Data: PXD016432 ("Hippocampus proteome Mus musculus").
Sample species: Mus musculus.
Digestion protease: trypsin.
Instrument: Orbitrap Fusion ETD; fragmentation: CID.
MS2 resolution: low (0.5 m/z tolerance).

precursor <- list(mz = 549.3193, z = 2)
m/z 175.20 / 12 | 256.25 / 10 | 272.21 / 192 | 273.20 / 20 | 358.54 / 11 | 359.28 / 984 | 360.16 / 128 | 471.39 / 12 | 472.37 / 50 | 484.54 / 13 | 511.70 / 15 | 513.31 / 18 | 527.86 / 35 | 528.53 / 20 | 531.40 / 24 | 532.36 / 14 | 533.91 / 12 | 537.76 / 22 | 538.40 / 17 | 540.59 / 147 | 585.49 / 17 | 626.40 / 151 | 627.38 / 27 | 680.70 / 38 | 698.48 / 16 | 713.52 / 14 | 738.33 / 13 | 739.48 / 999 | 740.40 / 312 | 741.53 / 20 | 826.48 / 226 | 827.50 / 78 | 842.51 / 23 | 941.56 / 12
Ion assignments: nothing assigned
Best match: no peptide assigned
Observed mass: 1096.624 Da